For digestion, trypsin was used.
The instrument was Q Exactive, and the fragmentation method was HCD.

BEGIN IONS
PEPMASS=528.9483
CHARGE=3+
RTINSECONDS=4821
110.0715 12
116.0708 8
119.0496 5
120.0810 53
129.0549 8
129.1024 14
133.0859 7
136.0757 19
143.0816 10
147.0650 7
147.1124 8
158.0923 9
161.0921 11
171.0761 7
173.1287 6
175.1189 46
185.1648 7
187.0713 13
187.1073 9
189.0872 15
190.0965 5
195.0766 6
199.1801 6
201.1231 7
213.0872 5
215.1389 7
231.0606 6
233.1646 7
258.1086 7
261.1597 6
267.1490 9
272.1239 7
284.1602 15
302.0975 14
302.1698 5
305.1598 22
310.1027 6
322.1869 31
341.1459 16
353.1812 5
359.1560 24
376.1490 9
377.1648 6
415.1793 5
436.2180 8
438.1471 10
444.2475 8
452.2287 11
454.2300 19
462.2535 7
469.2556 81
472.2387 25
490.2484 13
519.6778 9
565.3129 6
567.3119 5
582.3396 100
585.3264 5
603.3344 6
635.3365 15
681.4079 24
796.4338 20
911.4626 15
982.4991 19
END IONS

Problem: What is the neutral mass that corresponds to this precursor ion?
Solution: 1583.823 Da, from (m/z − 1.00728) × 3.

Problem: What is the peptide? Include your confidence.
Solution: TSTSIIADDVLFFR [confident, 99%]

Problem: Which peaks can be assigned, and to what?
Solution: 120.08 -> imm. F; 158.09 -> y(1)-NH3; 161.09 -> a(2); 171.08 -> b(2)-H2O; 173.13 -> internal SI-CO; 175.12 -> y(1); 187.07 -> internal AD; 189.09 -> b(2); 201.12 -> internal SI; 231.06 -> internal DD; 233.16 -> internal LF-CO; 261.16 -> internal LF; 272.12 -> b(3)-H2O; 284.16 -> internal TSI-H2O; 302.10 -> internal ADD; 302.17 -> internal TSI; 305.16 -> y(2)-NH3; 322.19 -> y(2); 359.16 -> b(4)-H2O; 377.16 -> b(4); 415.18 -> internal IADD; 452.23 -> y(3)-NH3; 462.25 -> a(5); 469.26 -> y(3); 472.24 -> b(5)-H2O; 490.25 -> b(5); 565.31 -> y(4)-NH3; 582.34 -> y(4); 585.33 -> b(6)-H2O; 603.33 -> b(6); 681.41 -> y(5); 796.43 -> y(6); 911.46 -> y(7); 982.50 -> y(8)

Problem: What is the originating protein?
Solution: Single-stranded DNA-binding protein, mitochondrial (mtSSB, P54622), residues 129 to 142.

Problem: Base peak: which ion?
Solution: The ion observed at m/z 582.3396 is y(4). It represents the last 4 residues (LFFR), charge 1+.

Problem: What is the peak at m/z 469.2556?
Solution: Assignment for m/z 469.2556: y(3), i.e. the last 3 residues (FFR), charge 1+.